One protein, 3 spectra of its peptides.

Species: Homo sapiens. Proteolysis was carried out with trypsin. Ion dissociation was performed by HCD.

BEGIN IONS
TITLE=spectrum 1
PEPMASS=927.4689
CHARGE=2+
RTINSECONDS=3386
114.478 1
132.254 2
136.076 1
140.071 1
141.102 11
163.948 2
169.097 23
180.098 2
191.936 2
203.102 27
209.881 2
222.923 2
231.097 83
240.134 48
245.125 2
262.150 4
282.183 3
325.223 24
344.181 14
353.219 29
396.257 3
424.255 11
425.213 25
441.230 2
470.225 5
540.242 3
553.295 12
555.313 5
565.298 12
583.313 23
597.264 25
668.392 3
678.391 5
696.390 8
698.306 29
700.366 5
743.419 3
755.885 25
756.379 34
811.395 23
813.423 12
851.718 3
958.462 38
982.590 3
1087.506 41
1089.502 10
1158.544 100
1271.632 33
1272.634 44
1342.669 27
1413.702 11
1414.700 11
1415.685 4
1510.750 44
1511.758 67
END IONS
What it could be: {"TELPAAIAEFLTGDYSR": 0.99}
Labelled peaks: y10 = 1158.544; b2 = 231.097; y14 M+1 = 1511.758; internal-PAA = 240.134; y11 M+1 = 1272.634; y14 = 1510.750; y9 = 1087.506; y8 = 958.462; y11 = 1271.632; internal-LPAA = 353.219; y6 = 698.306; a2 = 203.102; y12 = 1342.669; y14²⁺ = 755.885; y3 = 425.213; y5 = 597.264; b6 = 583.313; internal-PA = 169.097; y7 = 811.395; b3 = 344.181; b6-H2O = 565.298; internal-PAAIAE = 553.295; internal-PA-CO = 141.102; y13 M+1 = 1414.700; internal-PAAIA = 424.255; y13 = 1413.702; b7 = 696.390; a6 = 555.313; b7-H2O = 678.391; y2 = 262.150; internal-LPA = 282.183; y4 = 540.242; b4 = 441.230; y2-NH3 = 245.125; imm Y = 136.076

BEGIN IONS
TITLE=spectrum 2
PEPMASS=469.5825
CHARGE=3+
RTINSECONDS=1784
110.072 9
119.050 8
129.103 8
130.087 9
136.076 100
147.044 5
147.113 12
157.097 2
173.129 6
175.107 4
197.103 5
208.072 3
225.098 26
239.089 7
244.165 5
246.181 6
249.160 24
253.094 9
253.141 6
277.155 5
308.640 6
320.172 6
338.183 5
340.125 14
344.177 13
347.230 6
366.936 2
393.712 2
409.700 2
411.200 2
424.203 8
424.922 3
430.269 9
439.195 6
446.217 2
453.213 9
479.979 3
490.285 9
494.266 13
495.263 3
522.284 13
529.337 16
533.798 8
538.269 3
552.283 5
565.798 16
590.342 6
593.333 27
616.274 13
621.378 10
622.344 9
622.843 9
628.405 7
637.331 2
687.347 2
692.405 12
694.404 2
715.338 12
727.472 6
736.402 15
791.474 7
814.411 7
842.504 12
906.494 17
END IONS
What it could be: {"YLSHDVVVM(ox)TVK": 0.99}
Labelled peaks: imm Y = 136.076; y5 = 593.333; internal-SH = 225.098; a2 = 249.160; y8 = 906.494; y10²⁺ = 565.798; y5-CH4SO = 529.337; internal-SHD = 340.125; b5 = 616.274; y9²⁺ = 522.284; y4 = 494.266; y6 = 692.405; b6 = 715.338; y8-CH4SO = 842.504; y1 = 147.113; imm H = 110.072; y11²⁺ M+1 = 622.843; y4-CH4SO = 430.269; y1-NH3 = 130.087; y11²⁺ = 622.344; internal-LSHD = 453.213; internal-HD = 253.094; y9-CH4SO²⁺ = 490.285; y10-CH4SO²⁺ = 533.798; y1-H2O = 129.103; b7 = 814.411; y7 = 791.474; y6-CH4SO = 628.405; y11-CH4SO²⁺ = 590.342; y2 = 246.181; y7-CH4SO = 727.472; internal-SHDV = 439.195; b5²⁺ = 308.640; y3 = 347.230; internal-LSH-H2O = 320.172; internal-LSH = 338.183; internal-SH-CO = 197.103; b2 = 277.155; a6 = 687.347

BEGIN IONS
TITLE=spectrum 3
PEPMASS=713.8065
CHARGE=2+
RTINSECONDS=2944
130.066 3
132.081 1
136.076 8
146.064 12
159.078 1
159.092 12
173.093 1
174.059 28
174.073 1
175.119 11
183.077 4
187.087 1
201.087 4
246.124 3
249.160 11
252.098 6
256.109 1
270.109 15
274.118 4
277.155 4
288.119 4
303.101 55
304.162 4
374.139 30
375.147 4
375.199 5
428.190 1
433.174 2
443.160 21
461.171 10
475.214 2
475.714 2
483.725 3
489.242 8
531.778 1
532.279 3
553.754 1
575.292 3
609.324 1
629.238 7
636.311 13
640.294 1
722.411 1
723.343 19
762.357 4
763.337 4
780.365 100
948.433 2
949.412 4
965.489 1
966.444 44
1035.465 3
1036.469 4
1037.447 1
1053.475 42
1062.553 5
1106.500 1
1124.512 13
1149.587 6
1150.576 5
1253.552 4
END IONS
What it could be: {"(ac)-MEASWGSFNAER": 0.99}
Labelled peaks: y7 = 780.365; b2 = 303.101; y8 = 966.444; y9 = 1053.475; b3 = 374.139; b1 = 174.059; b4-H2O = 443.160; y6 = 723.343; internal-EAS-H2O = 270.109; y10 = 1124.512; y5 = 636.311; imm W = 159.092; a1 = 146.064; y1 = 175.119; b4 = 461.171; y4 = 489.242; b5-H2O = 629.238; y3 = 375.199; internal-SW = 274.118; y7-NH3 = 763.337; internal-EA = 201.087; internal-EAS = 288.119; y8-NH3 = 949.412; y11 = 1253.552; y7-H2O = 762.357; y2 = 304.162; internal-EA-H2O = 183.077; internal-SW-CO = 246.124; y8²⁺ = 483.725; y9-H2O = 1035.465; y8-H2O = 948.433; y8-NH3²⁺ M+1 = 475.714; y8-NH3²⁺ = 475.214; a4 = 433.174; internal-EA-CO = 173.093; internal-AS = 159.078; y10-H2O²⁺ = 553.754; y10-H2O = 1106.500; internal-SW-H2O = 256.109

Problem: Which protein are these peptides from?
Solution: Solute carrier family 38 member 6 (SLC38A6, Q8IZM9).

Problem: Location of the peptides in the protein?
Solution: MEASWGSFNAER (1-12), TELPAAIAEFLTGDYSR (145-161), YLSHDVVVMTVK (322-333).

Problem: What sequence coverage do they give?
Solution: The protein has 456 residues and they cover 41 of them (9%).